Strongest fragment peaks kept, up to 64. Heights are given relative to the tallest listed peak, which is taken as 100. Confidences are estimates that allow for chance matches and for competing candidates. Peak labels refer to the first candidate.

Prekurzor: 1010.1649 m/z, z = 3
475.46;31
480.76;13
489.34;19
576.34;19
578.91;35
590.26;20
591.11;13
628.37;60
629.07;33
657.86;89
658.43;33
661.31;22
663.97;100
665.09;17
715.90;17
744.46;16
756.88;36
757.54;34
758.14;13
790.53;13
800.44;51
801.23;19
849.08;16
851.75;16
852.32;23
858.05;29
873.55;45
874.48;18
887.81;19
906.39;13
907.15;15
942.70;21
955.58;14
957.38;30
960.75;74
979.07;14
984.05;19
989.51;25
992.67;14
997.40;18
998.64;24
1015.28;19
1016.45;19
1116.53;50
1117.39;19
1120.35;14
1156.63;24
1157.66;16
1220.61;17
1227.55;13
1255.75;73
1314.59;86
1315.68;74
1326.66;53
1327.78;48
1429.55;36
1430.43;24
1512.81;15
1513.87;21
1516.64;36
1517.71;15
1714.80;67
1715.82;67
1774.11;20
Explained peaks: y4 = 475.46 | y5 = 590.26 | y6 = 661.31 | y7 = 790.53 | y9 = 1015.28 | y10 = 1116.53 | y12 = 1314.59 | y12^2+ = 657.86 | y13 = 1429.55 | y14 = 1516.64 | y15^2+ = 852.32 | y16^2+ = 887.81 | b2 = 489.34 | b3 = 576.34 | b5 = 744.46 | b6 = 873.55 | b7 = 960.75 | b9 = 1156.63 | b10 = 1255.75 | b11 = 1326.66 | b12 = 1512.81 | b13^2+ = 800.44 | b14 = 1714.80 | b14^2+ = 858.05 | b15^2+ = 906.39 | b16^2+ = 957.38 | b19^2+ = 1120.35 | b21^2+ = 1220.61 | y9-H2O = 997.40 | b14-H2O^2+ = 849.08 | b17-H2O^2+ = 998.64 | b6 iso1 = 874.48 | y10 iso1 = 1117.39 | b9 iso1 = 1157.66 | y12 iso1 = 1315.68 | b11 iso1 = 1327.78 | y13 iso1 = 1430.43 | y14 iso1 = 1517.71 | b14 iso1 = 1715.82
Leading candidate: (+304.21)-ALSPAESPVVAWSDPTTPQEADGQDR (very high, 99%)
Mods: a TMTpro tag on the N-terminus | Calculated monoisotopic mass: 3027.4746 Da | Backbone bonds with an ion: 18 of 25 | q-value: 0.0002 | Protein: Cyclic nucleotide-gated channel beta-1 (Cngb1, E1AZ71) | Location: 603-628 | Taxon: Mus musculus | Neutral mass: 3027.473 Da

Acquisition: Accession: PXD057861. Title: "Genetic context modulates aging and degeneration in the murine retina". The sample derives from Mus musculus. Sample conditions: material: retina; mixed conditions: nine mouse strains at 4, 12 and 18 months, both sexes, plus pooled carrier channel. Proteolysis: trypsin. Instrument and fragmentation method: Orbitrap Eclipse, CID. The fragment scans are low resolution (about ±0.5 m/z).